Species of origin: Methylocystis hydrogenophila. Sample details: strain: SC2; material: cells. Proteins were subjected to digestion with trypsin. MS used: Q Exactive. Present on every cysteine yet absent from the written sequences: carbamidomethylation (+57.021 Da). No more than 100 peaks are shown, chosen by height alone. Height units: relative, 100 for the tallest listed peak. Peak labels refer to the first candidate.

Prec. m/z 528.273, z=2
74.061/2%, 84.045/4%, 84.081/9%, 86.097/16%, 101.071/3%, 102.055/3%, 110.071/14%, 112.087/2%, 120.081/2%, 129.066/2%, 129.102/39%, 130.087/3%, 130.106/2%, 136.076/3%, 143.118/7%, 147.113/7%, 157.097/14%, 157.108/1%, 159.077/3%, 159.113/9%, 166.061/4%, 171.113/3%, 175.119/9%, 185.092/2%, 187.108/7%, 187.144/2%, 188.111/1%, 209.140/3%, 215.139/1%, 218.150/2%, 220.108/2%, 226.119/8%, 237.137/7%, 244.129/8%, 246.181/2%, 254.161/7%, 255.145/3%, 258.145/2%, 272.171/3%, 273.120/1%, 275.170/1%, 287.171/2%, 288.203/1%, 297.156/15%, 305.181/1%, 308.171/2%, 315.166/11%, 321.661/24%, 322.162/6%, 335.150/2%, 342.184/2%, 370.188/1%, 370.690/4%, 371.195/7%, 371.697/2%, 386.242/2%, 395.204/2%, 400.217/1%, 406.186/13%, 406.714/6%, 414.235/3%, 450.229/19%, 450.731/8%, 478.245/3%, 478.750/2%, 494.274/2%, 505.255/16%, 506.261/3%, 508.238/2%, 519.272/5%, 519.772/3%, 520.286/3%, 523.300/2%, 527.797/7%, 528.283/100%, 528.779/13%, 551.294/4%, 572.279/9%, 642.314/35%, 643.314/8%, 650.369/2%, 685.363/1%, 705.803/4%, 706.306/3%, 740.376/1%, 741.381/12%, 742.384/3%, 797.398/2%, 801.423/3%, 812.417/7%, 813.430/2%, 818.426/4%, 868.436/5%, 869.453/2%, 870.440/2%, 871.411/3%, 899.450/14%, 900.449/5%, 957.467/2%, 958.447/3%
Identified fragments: immonium H at 110.071 | immonium R-NH3 at 112.087 | a2 at 129.102 | a2 iso1 at 130.106 | int. AV-CO at 143.118 | b2 at 157.097 | y1-H2O at 157.108 | int. SA at 159.077 | int. VS-CO at 159.113 | int. AV at 171.113 | y1 at 175.119 | int. VS at 187.108 | int. VS iso1 at 188.111 | int. VH-CO at 209.140 | b3-H2O at 226.119 | int. VH at 237.137 | b3 at 244.129 | int. VSA at 258.145 | a4 at 287.171 | b4-H2O at 297.156 | int. AVH at 308.171 | b4 at 315.166 | y5^2+ at 321.661 | y5^2+ iso1 at 322.162 | y2 at 335.150 | y6^2+ at 371.195 | y6^2+ iso1 at 371.697 | a5 at 386.242 | int. SAVH at 395.204 | y3 at 406.186 | y7^2+ at 406.714 | b5 at 414.235 | y8^2+ at 450.229 | y8^2+ iso1 at 450.731 | y4 at 505.255 | y4 iso1 at 506.261 | precursor-H2O^2+ at 519.272 | precursor-H2O^2+ iso1 at 519.772 | a6 at 523.300 | b6 at 551.294 | y5 at 642.314 | y5 iso1 at 643.314 | y6 at 741.381 | y6 iso1 at 742.384 | y7 at 812.417 | y8 at 899.450 | y8 iso1 at 900.449
Hits:
- GVSAVHVACR | 99%
Modifications: only the fixed ones | Intensity explained: 58% | Bond coverage: 8 of 9